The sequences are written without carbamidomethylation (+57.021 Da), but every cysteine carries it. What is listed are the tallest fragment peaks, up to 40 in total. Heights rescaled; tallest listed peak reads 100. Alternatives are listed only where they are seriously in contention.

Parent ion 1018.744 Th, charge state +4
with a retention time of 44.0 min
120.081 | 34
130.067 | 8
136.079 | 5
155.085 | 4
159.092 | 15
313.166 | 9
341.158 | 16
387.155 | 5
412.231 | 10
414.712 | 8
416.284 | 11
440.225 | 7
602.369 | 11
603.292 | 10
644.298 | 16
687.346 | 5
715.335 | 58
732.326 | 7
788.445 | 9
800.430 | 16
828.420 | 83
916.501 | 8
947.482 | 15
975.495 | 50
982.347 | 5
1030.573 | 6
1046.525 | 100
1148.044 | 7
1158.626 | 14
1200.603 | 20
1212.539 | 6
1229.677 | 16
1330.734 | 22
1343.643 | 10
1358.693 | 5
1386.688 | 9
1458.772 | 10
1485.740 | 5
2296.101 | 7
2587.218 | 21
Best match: RDDVSAAIFAPGWVYESEQETDFQTAQNKWWGLVK (prob. 99%)
Formula: C186H267N47O57
Calculated mass: 4070.9439 Da
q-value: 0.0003
Taxon: Cucumis melo
What each peak is: {"b10": 1046.525, "b8": 828.420, "b7": 715.335, "b9": 975.495, "immonium F": 120.081, "y11": 1330.734, "y21": 2587.218, "b12": 1200.603, "b6": 644.298, "a8": 800.430, "int PGW": 341.158, "y10": 1229.677, "immonium W": 159.092, "y9": 1158.626, "y5": 602.369, "y4": 416.284, "int PGWVY": 603.292, "y12": 1458.772, "y22++": 1343.643, "y6": 788.445, "b13": 1386.688, "b8++": 414.712, "int PGWV": 440.225, "y19++": 1148.044, "y8": 1030.573, "b3": 387.155, "b14": 1485.740}

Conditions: The sample was obtained from Cucumis melo var. momordica. Sample details: material: phloem sap extracellular vesicles. enzyme=trypsin. Mass spectrometer: TripleTOF 5600.